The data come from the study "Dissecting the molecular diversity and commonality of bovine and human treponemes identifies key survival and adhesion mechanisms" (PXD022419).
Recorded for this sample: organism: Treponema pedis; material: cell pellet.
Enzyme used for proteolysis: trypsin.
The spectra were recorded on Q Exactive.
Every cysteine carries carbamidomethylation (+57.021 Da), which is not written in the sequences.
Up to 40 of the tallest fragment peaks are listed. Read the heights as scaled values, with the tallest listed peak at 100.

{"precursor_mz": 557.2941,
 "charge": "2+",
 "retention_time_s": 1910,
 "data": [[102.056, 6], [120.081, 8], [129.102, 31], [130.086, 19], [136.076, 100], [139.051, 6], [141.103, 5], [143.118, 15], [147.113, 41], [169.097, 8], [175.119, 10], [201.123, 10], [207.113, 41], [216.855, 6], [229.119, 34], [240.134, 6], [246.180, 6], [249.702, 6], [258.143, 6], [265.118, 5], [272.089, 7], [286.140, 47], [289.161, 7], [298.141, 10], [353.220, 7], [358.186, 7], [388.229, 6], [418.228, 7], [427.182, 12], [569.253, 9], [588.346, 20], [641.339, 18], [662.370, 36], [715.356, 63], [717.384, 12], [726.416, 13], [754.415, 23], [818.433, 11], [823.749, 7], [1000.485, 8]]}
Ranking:
1. LN(deam)GLPAEEAAK, almost certain, 99%
Theoretical neutral mass: 1112.5714 Da
Precursor error: +2.1 ppm
Bond coverage: 6 of 10
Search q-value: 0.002
Neutral mass: 1112.574 Da
Matched peaks: 102.056 [imm E], 129.102 [y1-H2O], 130.086 [y1-NH3], 147.113 [y1], 201.123 [a2], 229.119 [b2], 258.143 [a3], 286.140 [b3], 298.141 [internal PAE], 358.186 [y7²⁺], 418.228 [y4], 427.182 [internal PAEE], 569.253 [internal PAEEAA], 715.356 [y7], 1000.485 [y10]